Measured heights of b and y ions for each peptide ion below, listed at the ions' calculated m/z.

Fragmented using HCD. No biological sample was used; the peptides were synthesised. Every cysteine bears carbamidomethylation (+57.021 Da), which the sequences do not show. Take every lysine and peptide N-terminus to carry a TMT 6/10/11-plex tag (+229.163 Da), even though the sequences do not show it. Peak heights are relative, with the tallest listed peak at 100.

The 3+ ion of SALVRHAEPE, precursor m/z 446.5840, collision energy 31
148.060 5 y1
245.113 72 y2
378.750 16 b5^2+
447.280 25 b6^2+
482.798 23 b7^2+
501.323 6 b3
547.319 100 b8^2+
600.392 4 b4

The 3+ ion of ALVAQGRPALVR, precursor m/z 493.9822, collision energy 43
175.119 100 y1
274.187 8 y2
278.184 9 y5^2+
301.207 48 b1
356.235 3 y6^2+
384.746 3 y7^2+
387.271 8 y3
414.291 92 b2
448.775 3 y8^2+
458.309 18 y4
463.293 23 b7^2+
484.293 6 y9^2+
511.819 3 b8^2+
513.360 79 b3
533.828 21 y10^2+
547.338 29 b9^2+
555.361 81 y5
584.397 36 b4
603.880 18 b10^2+
653.414 7 b11^2+
712.456 8 b5
769.477 7 b6
896.542 1 y8
925.578 2 b7
967.580 2 y9
1022.631 3 b8
1066.648 1 y10

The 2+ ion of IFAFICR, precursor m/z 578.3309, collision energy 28
175.119 68 y1
343.254 79 b1
490.323 30 b2
561.360 28 b3
595.302 14 y4
666.339 22 y5
708.428 70 b4
813.408 100 y6
821.512 76 b5
981.543 40 b6

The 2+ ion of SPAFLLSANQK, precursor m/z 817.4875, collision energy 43
317.202 100 b1
376.276 52 y1
414.255 4 b2
485.292 48 b3
504.334 26 y2
618.377 30 y3
632.361 72 b4
689.414 22 y4
745.445 44 b5
776.446 36 y5
858.529 18 b6
889.530 25 y6
945.561 10 b7
1002.615 10 y7
1016.598 2 b8
1130.641 2 b9
1149.683 5 y8
1317.773 9 y10

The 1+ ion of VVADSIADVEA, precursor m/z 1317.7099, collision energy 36
329.239 82 b1
428.307 51 b2
499.344 25 b3
614.371 100 b4
701.403 66 b5
814.487 19 b6
885.524 12 b7
1000.551 43 b8
1099.620 4 b9

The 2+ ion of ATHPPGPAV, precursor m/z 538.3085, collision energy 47
118.086 1 y1
189.123 5 y2
286.176 31 y3
301.207 54 b1
318.687 6 b4^2+
343.198 16 y4
367.213 2 b5^2+
395.724 9 b6^2+
402.255 100 b2
440.250 24 y5
537.303 26 y6
539.314 88 b3

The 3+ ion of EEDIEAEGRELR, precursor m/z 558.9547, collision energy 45
175.119 35 y1
287.177 1 y4^2+
288.203 31 y2
315.688 20 y5^2+
359.213 13 b1
380.209 1 y6^2+
415.728 10 y7^2+
417.246 8 y3
480.249 2 y8^2+
488.255 17 b2
536.791 10 y9^2+
594.304 2 y10^2+
603.282 100 b3
629.809 3 b9^2+
630.368 2 y5
658.826 2 y11^2+
716.366 15 b4
830.448 2 y7
845.409 13 b5
916.446 5 b6
959.490 1 y8
1045.489 1 b7

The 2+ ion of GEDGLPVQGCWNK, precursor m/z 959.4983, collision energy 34
287.192 7 b1
376.276 33 y1
416.234 16 b2
490.319 26 y2
531.261 100 b3
588.283 51 b4
609.319 5 y8^2+
676.398 16 y3
701.367 78 b5
798.419 7 b6
836.429 11 y4
893.450 32 y5
897.488 21 b7
1021.509 19 y6
1025.547 11 b8
1082.568 4 b9
1120.577 4 y7
1217.630 57 y8
1242.599 3 b10
1387.735 19 y10

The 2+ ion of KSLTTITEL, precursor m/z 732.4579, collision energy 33
132.102 1 y1
261.145 3 y2
362.192 8 y3
444.800 16 b4^2+
495.323 70 b5^2+
551.865 87 b6^2+
587.428 4 b1
602.389 92 b7^2+
666.911 100 b8^2+
674.460 2 b2
787.544 3 b3
888.592 6 b4
989.640 9 b5
1102.724 10 b6
1203.771 4 b7

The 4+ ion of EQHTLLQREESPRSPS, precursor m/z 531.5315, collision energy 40
203.103 21 y2
290.135 3 y3
312.669 30 b3^2+
359.213 42 b1
363.193 25 b4^2+
419.735 4 b5^2+
446.236 1 y4
476.277 2 b6^2+
487.271 100 b2
527.612 2 b11^3+
543.289 19 y5
559.963 1 b12^3+
586.786 13 y10^2+
624.330 12 b3
630.321 20 y6
643.328 51 y11^2+
699.870 64 y12^2+
725.378 2 b4
750.394 56 y13^2+
759.363 8 y7
790.915 3 b11^2+
818.924 2 y14^2+
839.442 1 b12^2+
888.406 8 y8

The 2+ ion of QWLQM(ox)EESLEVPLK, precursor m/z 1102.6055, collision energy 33
358.229 24 b1
376.276 27 y1
489.360 2 y2
544.308 18 b2
586.413 100 y3
657.392 20 b3
685.481 17 y4
785.451 16 b4
814.524 8 y5
927.608 4 y6
932.486 3 b5
1014.640 7 y7
1143.682 3 y8
1190.571 3 b7
1272.725 3 y9
1277.603 2 b8
1390.687 1 b9
1419.760 1 y10
1519.730 5 b10
1618.798 4 b11